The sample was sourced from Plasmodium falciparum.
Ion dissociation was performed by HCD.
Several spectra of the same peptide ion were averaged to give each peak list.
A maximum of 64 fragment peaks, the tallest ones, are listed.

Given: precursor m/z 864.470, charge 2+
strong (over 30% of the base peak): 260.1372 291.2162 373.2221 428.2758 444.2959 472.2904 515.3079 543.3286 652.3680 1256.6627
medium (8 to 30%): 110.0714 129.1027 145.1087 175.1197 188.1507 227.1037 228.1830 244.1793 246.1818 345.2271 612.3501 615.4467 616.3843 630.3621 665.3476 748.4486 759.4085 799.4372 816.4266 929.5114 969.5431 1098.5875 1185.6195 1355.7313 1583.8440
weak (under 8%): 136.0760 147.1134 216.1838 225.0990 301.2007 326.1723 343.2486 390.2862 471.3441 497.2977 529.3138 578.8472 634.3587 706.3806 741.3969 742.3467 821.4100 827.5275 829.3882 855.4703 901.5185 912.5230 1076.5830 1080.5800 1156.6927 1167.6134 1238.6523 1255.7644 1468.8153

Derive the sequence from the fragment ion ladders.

The 2+ precursor at m/z 864.470 corresponds to a neutral mass of 1726.925 Da.

Series: y; read from: C-terminus; start: water plus a proton (19.018):
y1 291.2162: +272.1984 = K(+144.10)
y2 428.2758: +137.0596 = H
y3 515.3079: +87.0321 = S
y4 652.3680: +137.0601 = H
y5 799.4372: +147.0692 = F
y6 912.5230: +113.0858 = L/I
y7 969.5431: +57.0201 = G
y8 1098.5875: +129.0444 = E
y9 1185.6195: +87.0320 = S
y10 1256.6627: +71.0432 = A
y11 1355.7313: +99.0686 = V
y12 1468.8153: +113.0840 = L/I
The gap from the last y ion to the whole peptide (MH+) is 259.12, which corresponds to D with the terminal +144.10

b ions read from the N-terminal end; the starting point is a proton (1.007):
b1 260.1372: +259.1299 = D with the terminal +144.10
b2 373.2221: +113.0849 = L/I
b3 472.2904: +99.0683 = V
b4 543.3286: +71.0382 = A
b5 630.3621: +87.0335 = S
b6 759.4085: +129.0464 = E
b7 816.4266: +57.0181 = G
b8 929.5114: +113.0848 = L/I
b9 1076.5830: +147.0716 = F

The match is [iTRAQ4plex]-DLVASEGLFHSHK[iTRAQ4plex] (calculated mass 1726.925 Da). Note that the steps do not separate L from I.

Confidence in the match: 0.99
Labelled peaks: 110.0714 -> H immonium, 145.1087 -> whole tag, 225.0990 -> internal HS, 260.1372 -> b1, 291.2162 -> y1, 345.2271 -> a2, 373.2221 -> b2, 428.2758 -> y2, 444.2959 -> a3, 472.2904 -> b3, 497.2977 -> y3-H2O, 515.3079 -> y3, 543.3286 -> b4, 612.3501 -> b5-H2O, 630.3621 -> b5, 634.3587 -> y4-H2O, 652.3680 -> y4, 741.3969 -> b6-H2O, 759.4085 -> b6, 799.4372 -> y5, 816.4266 -> b7, 855.4703 -> prec-H2O(2+), 901.5185 -> a8, 912.5230 -> y6, 929.5114 -> b8, 969.5431 -> y7, 1076.5830 -> b9, 1080.5800 -> y8-H2O, 1098.5875 -> y8, 1167.6134 -> y9-H2O, 1185.6195 -> y9, 1238.6523 -> y10-H2O, 1256.6627 -> y10, 1355.7313 -> y11, 1468.8153 -> y12